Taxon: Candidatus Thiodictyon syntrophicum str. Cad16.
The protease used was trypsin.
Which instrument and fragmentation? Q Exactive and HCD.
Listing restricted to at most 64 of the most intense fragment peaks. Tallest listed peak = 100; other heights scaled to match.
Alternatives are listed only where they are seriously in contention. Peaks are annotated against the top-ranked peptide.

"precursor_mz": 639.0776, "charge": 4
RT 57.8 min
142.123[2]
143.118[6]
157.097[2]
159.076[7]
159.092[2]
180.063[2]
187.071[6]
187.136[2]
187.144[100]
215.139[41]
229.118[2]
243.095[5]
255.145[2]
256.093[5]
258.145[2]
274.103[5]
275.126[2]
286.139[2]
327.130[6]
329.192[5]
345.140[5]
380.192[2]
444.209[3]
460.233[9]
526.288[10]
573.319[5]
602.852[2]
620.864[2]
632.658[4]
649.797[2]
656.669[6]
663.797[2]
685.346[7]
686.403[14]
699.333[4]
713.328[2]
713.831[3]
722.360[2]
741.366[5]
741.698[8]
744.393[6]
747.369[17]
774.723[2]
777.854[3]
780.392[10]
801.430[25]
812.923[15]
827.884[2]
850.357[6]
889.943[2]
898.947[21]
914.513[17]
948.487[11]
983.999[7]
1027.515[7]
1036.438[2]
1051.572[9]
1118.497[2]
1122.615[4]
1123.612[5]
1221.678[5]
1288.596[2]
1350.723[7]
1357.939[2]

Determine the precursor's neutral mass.
Neutral mass: 2552.281 Da; formula: (m/z − 1.00728) × 4.

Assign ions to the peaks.
| m/z | ion |
|---|---|
| 329.192 | y3 +GPR |
| 460.233 | y4 +M |
| 573.319 | y5 +I |
| 686.403 | y6 +L |
| 801.430 | y7 +D |
| 914.513 | y8 +I |
| 1051.572 | y9 +H |
| 526.288 | y9^2+ |
| 1122.615 | y10 +A |
| 1221.678 | y11 +V |
| 1350.723 | y12 +E |
| 744.393 | y13^2+ +H |
| 812.923 | y14^2+ +H |
| 898.947 | y16^2+ +GD |
| 948.487 | y17^2+ +V |
| 632.658 | y17^3+ |
| 983.999 | y18^2+ +A |
| 1027.515 | y19^2+ +S |
| 685.346 | y19^3+ |
| 747.369 | y21^3+ +GE |
| 780.392 | y22^3+ +V |
| 215.139 | b2 +TL |
| 255.145 | y2-17 |
| 889.943 | y16-18^2+ |
| 187.144 | a2 |
| 157.097 | VG internal |
| 159.076 | SA internal |
| 187.071 | GE internal |
| 229.118 | EV internal |
| 256.093 | GES-18 internal |
| 258.145 | SAV internal |
| 274.103 | GES internal |
| 275.126 | HH internal |
| 286.139 | VGE internal |
| 345.140 | GESA internal |
| 1123.612 | y10 iso1 |

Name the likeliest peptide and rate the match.
TLVGESAVGDHHEVAHIDLIMGPR
Confidence in the match: 99%

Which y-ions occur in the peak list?
y3, y4, y5, y6, y7, y8, y9, y10, y11, y12, y13, y14, y16, y17, y18, y19, y21 and y22.

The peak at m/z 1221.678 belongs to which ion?
The ion y11 accounts for m/z 1221.678: the last 11 residues (VAHIDLIMGPR), charge 1+.